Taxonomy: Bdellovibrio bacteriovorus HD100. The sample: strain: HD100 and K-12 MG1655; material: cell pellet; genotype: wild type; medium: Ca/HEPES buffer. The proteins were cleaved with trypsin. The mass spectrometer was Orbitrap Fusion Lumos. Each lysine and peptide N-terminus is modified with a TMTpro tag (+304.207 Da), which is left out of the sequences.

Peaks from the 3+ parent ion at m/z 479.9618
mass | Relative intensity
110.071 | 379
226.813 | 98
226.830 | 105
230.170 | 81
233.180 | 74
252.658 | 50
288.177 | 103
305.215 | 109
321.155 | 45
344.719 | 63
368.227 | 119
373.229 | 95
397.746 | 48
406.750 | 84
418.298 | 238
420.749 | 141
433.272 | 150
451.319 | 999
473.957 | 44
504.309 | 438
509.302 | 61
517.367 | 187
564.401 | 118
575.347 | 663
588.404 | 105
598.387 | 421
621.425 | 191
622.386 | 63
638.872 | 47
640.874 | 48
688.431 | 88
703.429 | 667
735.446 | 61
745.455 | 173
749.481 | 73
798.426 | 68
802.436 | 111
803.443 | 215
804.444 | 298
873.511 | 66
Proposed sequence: LVADHFK
Chance of being right: 0.99
Modified residues: only the fixed ones
Formula: C55[13C]14H110N12[15N]4O16
Bond coverage: 6 of 6
Organism: Bdellovibrio bacteriovorus
Measured neutral mass: 1436.864 Da
Stretches of unproven order: none
Peak identities:
immonium H 110.071
whole tag 305.215
y3(2+) 368.227
b1 418.298
b5(2+) 420.749
y1 451.319
parent-18(3+) 473.957
b2 517.367
b3 588.404
y2 598.387
b4 703.429
y3 735.446